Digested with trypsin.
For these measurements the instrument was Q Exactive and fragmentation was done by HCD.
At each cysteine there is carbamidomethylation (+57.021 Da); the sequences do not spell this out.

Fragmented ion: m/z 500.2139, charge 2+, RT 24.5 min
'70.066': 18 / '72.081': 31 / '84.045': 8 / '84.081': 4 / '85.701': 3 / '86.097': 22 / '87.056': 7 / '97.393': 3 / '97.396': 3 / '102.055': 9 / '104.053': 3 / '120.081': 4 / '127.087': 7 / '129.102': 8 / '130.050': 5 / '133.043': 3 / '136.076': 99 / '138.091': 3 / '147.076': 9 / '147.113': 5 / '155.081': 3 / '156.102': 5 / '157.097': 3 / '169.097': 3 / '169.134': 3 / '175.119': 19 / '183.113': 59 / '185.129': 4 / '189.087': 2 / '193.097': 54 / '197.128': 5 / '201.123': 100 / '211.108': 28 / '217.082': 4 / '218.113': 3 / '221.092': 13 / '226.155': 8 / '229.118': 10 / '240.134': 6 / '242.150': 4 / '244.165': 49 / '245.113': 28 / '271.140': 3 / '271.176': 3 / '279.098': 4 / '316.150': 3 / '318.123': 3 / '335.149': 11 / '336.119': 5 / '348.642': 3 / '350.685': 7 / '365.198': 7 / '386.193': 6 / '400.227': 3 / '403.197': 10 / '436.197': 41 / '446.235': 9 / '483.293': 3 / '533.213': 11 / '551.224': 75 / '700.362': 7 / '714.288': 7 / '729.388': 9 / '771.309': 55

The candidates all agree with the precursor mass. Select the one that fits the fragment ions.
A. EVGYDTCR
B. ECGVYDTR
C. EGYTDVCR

EVGYDTCR, option A. b and y ions matched: 7 for A, 1 for B and 2 for C.

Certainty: 0.99
Fragment assignments: 72.081 imm V; 84.045 imm E-H2O; 102.055 a1; 129.102 int VG-CO; 133.043 imm C(cam); 136.076 imm Y; 157.097 int VG; 175.119 y1; 189.087 int DT-CO; 193.097 int GY-CO; 201.123 a2; 211.108 b2-H2O; 217.082 int DT; 221.092 int GY; 229.118 b2; 279.098 int YD; 318.123 y2-NH3; 335.149 y2; 336.119 int GYD; 348.642 y5-H2O++; 436.197 y3; 533.213 y4-H2O; 551.224 y4; 714.288 y5; 771.309 y6